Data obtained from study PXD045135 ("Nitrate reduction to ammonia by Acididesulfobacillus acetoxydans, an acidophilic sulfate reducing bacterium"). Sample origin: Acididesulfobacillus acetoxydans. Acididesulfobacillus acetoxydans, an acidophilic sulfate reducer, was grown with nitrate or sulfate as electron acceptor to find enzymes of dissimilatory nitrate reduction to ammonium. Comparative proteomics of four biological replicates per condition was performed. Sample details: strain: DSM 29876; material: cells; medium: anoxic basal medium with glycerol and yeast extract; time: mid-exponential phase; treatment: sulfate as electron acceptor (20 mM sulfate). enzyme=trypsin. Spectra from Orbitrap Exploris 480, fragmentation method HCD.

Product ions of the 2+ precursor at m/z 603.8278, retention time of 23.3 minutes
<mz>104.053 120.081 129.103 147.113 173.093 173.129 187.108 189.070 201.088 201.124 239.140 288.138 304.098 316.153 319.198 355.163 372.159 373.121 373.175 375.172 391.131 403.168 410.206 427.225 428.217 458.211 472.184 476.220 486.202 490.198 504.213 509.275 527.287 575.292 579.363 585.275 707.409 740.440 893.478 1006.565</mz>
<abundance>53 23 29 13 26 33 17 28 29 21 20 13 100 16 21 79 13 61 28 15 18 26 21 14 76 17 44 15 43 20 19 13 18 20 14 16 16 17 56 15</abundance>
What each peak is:
147.113,y1
319.198,y3
707.409,y6
893.478,y8
1006.565,y9
201.088,b2
129.103,y1-18
173.093,a2
120.081,immonium F
Best match: EALGEQFIATK
Match confidence: secure, 99%
Theoretical neutral mass: 1205.6292 Da | Precursor error: +9.8 ppm | Bonds covered: 5 of 10 | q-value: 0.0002 | Source protein: Transcriptional regulator MraZ (mraZ, A0A8S0Y078) | Location: 24-34 | Protein's organism: Acididesulfobacillus acetoxydans